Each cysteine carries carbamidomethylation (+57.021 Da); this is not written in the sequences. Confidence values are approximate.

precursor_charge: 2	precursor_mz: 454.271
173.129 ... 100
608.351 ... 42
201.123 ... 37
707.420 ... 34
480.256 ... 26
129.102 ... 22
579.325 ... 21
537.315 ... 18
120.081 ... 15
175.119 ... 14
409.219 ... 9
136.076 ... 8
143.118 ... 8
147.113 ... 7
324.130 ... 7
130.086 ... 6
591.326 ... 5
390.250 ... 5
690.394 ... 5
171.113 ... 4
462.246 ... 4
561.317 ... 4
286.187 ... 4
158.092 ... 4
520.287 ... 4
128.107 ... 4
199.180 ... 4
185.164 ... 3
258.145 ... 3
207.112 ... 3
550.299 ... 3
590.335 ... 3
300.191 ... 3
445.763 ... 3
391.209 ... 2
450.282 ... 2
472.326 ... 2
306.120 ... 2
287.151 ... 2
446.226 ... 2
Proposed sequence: SLVASFRK [0.99]
Modified residues: none | Formula: C41H70N12O11 | Monoisotopic mass: 906.5287 Da | Matched intensity: 72% | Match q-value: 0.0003 | From protein: Aspartate ammonia-lyase, putative (TDE_1993, Q73L72) | Species: Treponema denticola | Observed mass: 906.527 Da | Order not fixed by the main ion series: S1-L2, F6-R7
Identified fragments:
173.129 ... 100 a2
608.351 ... 42 y5
201.123 ... 37 b2
707.420 ... 34 y6
480.256 ... 26 ?
129.102 ... 22 y1-H2O
579.325 ... 21 ?
537.315 ... 18 y4
120.081 ... 15 Imm-F
175.119 ... 14 ?
409.219 ... 9 ?
136.076 ... 8 ?
143.118 ... 8 int(VA-CO)
147.113 ... 7 y1
324.130 ... 7 ?
130.086 ... 6 y1-NH3
591.326 ... 5 y5-NH3
390.250 ... 5 ?
690.394 ... 5 y6-NH3
171.113 ... 4 int(VA)
462.246 ... 4 int(ASFR)
561.317 ... 4 ?
286.187 ... 4 y2-NH3
158.092 ... 4 ?
520.287 ... 4 y4-NH3
128.107 ... 4 ?
199.180 ... 4 ?
185.164 ... 3 ?
258.145 ... 3 int(VAS)
207.112 ... 3 ?
550.299 ... 3 ?
590.335 ... 3 ?
300.191 ... 3 b3
445.763 ... 3 parent-NH3 2+
391.209 ... 2 int(SFR)
450.282 ... 2 y3
472.326 ... 2 ?
306.120 ... 2 ?
287.151 ... 2 ?
446.226 ... 2 ?

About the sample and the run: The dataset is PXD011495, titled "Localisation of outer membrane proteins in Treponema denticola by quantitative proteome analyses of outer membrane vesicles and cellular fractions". Source organism: Treponema denticola ATCC 35405. The sample: strain: ATCC 35405. The sample was digested using trypsin. Data were collected on Q Exactive.